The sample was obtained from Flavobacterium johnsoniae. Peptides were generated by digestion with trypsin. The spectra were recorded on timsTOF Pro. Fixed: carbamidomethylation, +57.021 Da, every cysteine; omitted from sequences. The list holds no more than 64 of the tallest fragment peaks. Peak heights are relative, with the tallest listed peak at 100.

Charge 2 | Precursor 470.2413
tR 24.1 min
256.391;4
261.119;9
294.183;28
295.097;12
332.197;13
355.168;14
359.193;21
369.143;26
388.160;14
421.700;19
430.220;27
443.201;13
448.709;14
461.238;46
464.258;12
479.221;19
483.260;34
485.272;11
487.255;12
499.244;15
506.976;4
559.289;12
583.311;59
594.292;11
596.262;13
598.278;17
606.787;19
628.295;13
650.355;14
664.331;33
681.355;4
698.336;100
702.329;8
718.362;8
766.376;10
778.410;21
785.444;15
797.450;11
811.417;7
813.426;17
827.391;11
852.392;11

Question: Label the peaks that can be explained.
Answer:
294.183: y2 +FK
583.311: y5 +TST
698.336: y6 +D
811.417: y7 +I
464.258: y4-H2O
628.295: b6-H2O
461.238: precursor-H2O^2

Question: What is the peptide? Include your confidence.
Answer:
- QIDTSTFK [very strong]

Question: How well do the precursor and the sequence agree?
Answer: Since the calculated m/z is 470.2427, the error works out to -3.0 ppm.